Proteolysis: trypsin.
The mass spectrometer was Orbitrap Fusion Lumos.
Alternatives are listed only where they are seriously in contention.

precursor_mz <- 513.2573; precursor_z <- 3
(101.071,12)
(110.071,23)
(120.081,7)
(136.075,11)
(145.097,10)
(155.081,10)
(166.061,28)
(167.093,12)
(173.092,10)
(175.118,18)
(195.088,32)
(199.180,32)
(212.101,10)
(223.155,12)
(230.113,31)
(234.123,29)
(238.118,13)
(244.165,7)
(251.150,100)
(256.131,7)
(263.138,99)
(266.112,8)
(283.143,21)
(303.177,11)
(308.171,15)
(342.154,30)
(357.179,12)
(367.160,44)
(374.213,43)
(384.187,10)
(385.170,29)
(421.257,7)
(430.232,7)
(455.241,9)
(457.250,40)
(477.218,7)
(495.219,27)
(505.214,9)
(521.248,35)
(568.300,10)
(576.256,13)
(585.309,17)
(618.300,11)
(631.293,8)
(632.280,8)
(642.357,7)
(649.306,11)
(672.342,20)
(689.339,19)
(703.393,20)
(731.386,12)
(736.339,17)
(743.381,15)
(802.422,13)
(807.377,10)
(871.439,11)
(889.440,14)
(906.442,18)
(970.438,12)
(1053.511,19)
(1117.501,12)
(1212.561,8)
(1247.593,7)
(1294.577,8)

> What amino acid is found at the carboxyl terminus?
Arginine [R].

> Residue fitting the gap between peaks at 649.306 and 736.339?
Taking the difference yields 87.033, in agreement with serine (S), residue mass 87.032.

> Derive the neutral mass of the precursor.
Subtract 1.00728 from the m/z and multiply the result by 3: 1536.750 Da.

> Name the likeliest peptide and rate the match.
IIGHFYASQM[+15.9949]AQR
Match confidence: 99%

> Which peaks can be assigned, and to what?
101.07 (immonium Q), 110.07 (immonium H), 120.08 (immonium F), 136.08 (immonium Y), 175.12 (y1), 199.18 (a2), 303.18 (y2), 308.17 (int IGH), 342.15 (int GHF), 374.21 (y3), 421.26 (b4), 455.24 (int IGHF), 457.25 (y4-CH4SO), 505.21 (int GHFY), 521.25 (y4), 585.31 (y5-CH4SO), 618.30 (b11++), 632.28 (y5-NH3), 649.31 (y5), 672.34 (y6-CH4SO), 703.39 (a6), 731.39 (b6), 736.34 (y6), 743.38 (y7-CH4SO), 802.42 (b7), 807.38 (y7), 871.44 (b8-H2O), 906.44 (y8-CH4SO), 970.44 (y8), 1053.51 (y9-CH4SO), 1117.50 (y9), 1247.59 (y11-CH4SO)

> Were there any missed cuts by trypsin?
The peptide contains none.